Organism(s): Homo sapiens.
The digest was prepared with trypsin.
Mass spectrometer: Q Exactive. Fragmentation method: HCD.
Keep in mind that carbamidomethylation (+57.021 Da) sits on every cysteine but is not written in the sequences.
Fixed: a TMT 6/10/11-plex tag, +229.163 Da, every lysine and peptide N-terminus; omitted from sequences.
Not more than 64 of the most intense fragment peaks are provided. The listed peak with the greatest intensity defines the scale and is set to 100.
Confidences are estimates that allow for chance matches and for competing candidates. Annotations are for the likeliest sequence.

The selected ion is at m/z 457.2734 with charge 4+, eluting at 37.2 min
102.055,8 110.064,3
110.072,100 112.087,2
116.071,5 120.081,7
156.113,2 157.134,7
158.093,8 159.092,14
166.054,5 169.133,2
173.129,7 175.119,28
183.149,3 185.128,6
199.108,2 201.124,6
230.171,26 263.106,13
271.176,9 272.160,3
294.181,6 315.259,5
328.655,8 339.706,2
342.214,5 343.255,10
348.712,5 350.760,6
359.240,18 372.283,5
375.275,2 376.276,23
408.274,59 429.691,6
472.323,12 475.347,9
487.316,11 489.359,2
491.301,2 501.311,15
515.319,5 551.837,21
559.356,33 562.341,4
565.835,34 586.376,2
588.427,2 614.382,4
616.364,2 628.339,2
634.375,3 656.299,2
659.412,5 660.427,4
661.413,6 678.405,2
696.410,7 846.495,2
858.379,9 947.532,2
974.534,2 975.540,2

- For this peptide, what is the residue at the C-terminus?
  R, arginine.

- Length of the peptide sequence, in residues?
  Number of residues: 11.

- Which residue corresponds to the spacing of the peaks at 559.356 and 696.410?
  They sit 137.054 apart, and that matches histidine (H) (residue mass 137.059).

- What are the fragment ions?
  [(175.119, "y1"), (359.240, "y3"), (472.323, "y4"), (559.356, "y5"), (696.410, "y6"), (348.712, "y6(2+)"), (343.255, "b1"), (350.760, "b2(2+)"), (408.274, "b3(2+)"), (501.311, "b4(2+)"), (565.835, "b5(2+)"), (158.093, "y1-NH3"), (271.176, "y2-NH3"), (342.214, "y3-NH3"), (678.405, "y6-H2O"), (339.706, "y6-H2O(2+)"), (315.259, "a1"), (157.134, "internal IA-CO"), (173.129, "internal SI-CO"), (185.128, "internal IA"), (201.124, "internal SI"), (272.160, "internal SIA"), (102.055, "immonium E"), (110.072, "immonium H"), (112.087, "immonium R-NH3"), (159.092, "immonium W"), (230.171, "intact tag")]

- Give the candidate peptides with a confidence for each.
  LKDWEHSIALR
Chance of being right: 99%